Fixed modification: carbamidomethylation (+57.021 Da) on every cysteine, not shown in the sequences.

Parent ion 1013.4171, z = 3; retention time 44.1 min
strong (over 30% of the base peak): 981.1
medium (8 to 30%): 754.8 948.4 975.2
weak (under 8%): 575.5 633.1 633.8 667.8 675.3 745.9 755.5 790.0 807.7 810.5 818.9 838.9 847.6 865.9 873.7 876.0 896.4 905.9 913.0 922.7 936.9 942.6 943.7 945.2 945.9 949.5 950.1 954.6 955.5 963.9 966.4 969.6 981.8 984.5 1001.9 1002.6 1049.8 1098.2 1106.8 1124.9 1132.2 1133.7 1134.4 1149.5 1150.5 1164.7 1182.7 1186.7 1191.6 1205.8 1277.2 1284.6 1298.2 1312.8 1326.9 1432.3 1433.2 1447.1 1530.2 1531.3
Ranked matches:
1. MGQAGS[Phospho]TIS[Phospho]NSHAQPFDFPDDSQNAKK [40%]
2. MGQAGSTIS[Phospho]NS[Phospho]HAQPFDFPDDSQNAKK [15%]
3. MGQAGS[Phospho]TISNS[Phospho]HAQPFDFPDDSQNAKK [15%]
4. MGQAGS[Phospho]T[Phospho]ISNSHAQPFDFPDDSQNAKK [10%]
5. other [20%]
Labelled peaks, assuming the first: 981.1 -> precursor-H3PO4³⁺; 975.2 -> b9-H2O; 754.8 -> y13²⁺; 1149.5 -> y10; 896.4 -> b17-H3PO4²⁺; 1106.8 -> y19²⁺; 1002.6 -> y9; 675.3 -> y6; 1312.8 -> y24-H3PO4²⁺; 1150.5 -> y10 M+1

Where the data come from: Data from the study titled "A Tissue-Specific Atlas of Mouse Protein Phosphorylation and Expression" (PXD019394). The specimen is from Mus musculus. The sample: run type: fraction series; material: testis; extract: phosphopeptides, SCX-IMAC enrichment; fraction: 8. enzyme=trypsin. The mass spectrometer used was LTQ Orbitrap, with CID as the fragmentation method. The fragment scans are low resolution (about ±0.5 m/z).